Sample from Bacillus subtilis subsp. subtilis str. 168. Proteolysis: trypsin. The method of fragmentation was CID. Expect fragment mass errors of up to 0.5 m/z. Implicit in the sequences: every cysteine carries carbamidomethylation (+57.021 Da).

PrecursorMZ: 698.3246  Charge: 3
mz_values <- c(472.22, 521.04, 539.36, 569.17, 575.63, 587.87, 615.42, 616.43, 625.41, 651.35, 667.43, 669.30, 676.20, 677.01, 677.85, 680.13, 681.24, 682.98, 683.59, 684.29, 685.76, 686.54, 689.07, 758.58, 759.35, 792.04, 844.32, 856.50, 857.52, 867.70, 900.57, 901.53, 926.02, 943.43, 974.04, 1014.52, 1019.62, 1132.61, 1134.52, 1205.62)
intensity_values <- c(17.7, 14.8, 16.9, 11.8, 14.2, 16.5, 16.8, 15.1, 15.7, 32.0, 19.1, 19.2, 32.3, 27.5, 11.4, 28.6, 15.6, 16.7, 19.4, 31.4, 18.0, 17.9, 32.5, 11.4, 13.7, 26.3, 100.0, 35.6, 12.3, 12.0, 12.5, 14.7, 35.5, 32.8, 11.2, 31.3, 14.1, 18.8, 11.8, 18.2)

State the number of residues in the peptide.
19 amino acid residues.

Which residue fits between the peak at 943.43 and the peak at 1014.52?
Delta = 71.09; match: alanine (A) (residue mass 71.04).

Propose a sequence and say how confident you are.
ELGGRGVSYCAVCDGAFFK
Match probability: 0.99

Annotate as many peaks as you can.
y8^2: 472.22
y5: 569.17
b11^2: 575.63
y10^2: 587.87
b12^2: 625.41
b7-18: 651.35
b7 or y11^2: 669.30
y6: 684.29
y7: 844.32
b17^2: 900.57
y17^2: 926.02
y8: 943.43
b18^2: 974.04
y9: 1014.52

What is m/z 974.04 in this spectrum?
m/z 974.04 is due to b18^2, that is, the first 18 residues (ELGGRGVSYCAVCDGAFF), charge 2+.

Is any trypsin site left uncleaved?
Total missed: 1 (after R5).